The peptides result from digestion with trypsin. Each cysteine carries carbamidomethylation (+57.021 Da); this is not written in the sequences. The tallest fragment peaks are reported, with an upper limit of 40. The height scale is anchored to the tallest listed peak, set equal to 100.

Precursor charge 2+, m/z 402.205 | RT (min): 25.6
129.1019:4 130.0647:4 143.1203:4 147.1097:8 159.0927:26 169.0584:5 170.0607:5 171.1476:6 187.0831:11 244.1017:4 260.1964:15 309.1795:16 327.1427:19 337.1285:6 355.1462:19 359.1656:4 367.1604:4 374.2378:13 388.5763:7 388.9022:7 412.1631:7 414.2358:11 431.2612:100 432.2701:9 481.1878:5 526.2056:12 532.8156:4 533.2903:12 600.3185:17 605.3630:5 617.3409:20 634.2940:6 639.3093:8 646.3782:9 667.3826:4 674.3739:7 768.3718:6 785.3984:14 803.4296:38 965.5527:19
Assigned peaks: 129.1019 is y1-H2O; 159.0927 is Imm-W; 169.0584 is b2-H2O; 260.1964 is y2; 309.1795 is y5^2; 355.1462 is b3-H2O; 374.2378 is y3; 412.1631 is b4-H2O; 414.2358 is y4-NH3; 431.2612 is y4; 526.2056 is b5-H2O; 600.3185 is y5-NH3; 617.3409 is y5; 674.3739 is y6
Call: EGWGNLK - confident
Mods: none
Bonds covered: 5 of 6
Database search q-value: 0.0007
Order taken from the database: L6-K7